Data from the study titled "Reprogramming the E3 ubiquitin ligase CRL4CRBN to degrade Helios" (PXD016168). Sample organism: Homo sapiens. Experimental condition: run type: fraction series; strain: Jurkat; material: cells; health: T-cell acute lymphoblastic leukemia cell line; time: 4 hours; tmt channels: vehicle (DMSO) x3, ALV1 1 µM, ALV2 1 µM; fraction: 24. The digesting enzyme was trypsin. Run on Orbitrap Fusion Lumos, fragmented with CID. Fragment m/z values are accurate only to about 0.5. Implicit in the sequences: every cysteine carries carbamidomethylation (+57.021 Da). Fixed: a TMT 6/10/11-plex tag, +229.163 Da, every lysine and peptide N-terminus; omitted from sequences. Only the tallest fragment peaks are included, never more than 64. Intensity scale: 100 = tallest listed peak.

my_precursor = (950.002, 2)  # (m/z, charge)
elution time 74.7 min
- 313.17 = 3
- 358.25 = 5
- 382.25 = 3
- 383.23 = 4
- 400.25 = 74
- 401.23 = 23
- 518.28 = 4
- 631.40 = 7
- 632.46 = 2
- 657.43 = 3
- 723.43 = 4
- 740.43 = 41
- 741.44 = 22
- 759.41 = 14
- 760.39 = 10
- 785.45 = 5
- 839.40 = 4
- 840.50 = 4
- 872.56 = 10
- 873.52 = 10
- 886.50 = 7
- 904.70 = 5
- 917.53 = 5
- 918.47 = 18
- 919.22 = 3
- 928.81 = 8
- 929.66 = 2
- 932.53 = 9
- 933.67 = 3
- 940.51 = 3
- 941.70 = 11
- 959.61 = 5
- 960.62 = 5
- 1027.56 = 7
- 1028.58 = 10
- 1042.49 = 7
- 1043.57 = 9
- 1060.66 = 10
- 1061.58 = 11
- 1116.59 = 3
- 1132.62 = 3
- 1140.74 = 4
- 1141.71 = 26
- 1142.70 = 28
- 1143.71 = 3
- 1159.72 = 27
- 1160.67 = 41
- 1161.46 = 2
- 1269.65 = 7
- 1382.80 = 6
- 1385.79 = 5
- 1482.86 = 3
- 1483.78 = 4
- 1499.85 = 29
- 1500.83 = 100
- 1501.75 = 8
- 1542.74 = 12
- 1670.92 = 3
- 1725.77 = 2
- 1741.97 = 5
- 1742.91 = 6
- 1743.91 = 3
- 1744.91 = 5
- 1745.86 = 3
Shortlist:
1. QCLQLSTVPGADPQR | 99%
Calculated monoisotopic mass: 1897.9883 Da
Backbone bonds with an ion: 9 of 14
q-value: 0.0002
Protein's organism: Homo sapiens
Neutral mass: 1897.989 Da
Identified fragments: b(1) (358.25), y(3)-H2O (382.25), y(3)-NH3 (383.23), y(3) (400.25), y(3) 13C (401.23), b(2) (518.28), b(3) (631.40), b(3) 13C (632.46), y(7)-NH3 (723.43), y(7) (740.43), b(4) (759.41), y(8) (839.40), b(5) (872.56), y(9) (940.51), b(6) (959.61), y(10) (1027.56), b(7)-NH3 (1043.57), b(7) (1060.66), y(11) (1140.74), b(8)-H2O (1141.71), b(8)-NH3 (1142.70), b(8)-NH3 13C (1143.71), b(8) (1159.72), b(12)-NH3 (1482.86), b(12) (1499.85)